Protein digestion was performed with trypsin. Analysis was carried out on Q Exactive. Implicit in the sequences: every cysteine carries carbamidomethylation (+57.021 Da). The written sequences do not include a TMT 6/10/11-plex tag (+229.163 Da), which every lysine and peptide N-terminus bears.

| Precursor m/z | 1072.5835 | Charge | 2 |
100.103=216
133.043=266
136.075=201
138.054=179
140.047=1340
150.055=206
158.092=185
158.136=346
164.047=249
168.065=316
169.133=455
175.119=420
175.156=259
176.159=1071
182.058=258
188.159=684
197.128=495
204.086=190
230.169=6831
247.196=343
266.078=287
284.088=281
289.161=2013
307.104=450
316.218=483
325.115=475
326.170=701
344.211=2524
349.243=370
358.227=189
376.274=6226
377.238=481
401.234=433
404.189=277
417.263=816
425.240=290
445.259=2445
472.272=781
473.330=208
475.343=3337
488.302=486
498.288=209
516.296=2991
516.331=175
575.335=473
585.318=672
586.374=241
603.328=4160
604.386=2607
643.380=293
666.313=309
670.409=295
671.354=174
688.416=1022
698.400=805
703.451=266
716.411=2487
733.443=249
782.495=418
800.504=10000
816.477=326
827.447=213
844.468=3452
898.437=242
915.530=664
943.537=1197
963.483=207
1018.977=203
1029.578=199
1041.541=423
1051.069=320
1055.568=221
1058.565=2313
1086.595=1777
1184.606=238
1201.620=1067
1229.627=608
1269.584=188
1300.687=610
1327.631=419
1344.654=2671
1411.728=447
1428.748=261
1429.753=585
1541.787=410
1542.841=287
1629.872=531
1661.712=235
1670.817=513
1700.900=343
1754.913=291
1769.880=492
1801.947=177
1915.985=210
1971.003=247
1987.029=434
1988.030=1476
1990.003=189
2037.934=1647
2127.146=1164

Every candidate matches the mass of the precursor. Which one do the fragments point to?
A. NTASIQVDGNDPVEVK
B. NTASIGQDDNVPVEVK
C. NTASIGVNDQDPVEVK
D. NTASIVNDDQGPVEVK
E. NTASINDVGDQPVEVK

Answer: A
Totals of matched b and y ions: 21 for A, 12 for B, 14 for C, 12 for D and 12 for E.

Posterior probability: 0.99
What each peak is:
mz,ion
376.274,y1 +K
475.343,y2 +V
604.386,y3 +E
703.451,y4 +V
800.504,y5 +P
915.530,y6 +D
1029.578,y7 +N
1086.595,y8 +G
1201.620,y9 +D
1300.687,y10 +V
1428.748,y11 +Q
344.211,b1 +N
445.259,b2 +T
516.296,b3 +A
603.328,b4 +S
716.411,b5 +I
844.468,b6 +Q
943.537,b7 +V
1058.565,b8 +D
1229.627,b10 +GN
1344.654,b11 +D
586.374,y3-H2O
782.495,y5-H2O
1184.606,y9-NH3
1411.728,y11-NH3
498.288,b3-H2O
585.318,b4-H2O
698.400,b5-H2O
827.447,b6-NH3
1041.541,b8-NH3
1327.631,b11-NH3
316.218,a1
417.263,a2
488.302,a3
575.335,a4
688.416,a5
816.477,a6
169.133,internal-PV-CO
197.128,internal-PV
326.170,internal-PVE
425.240,internal-PVEV
230.169,tag ion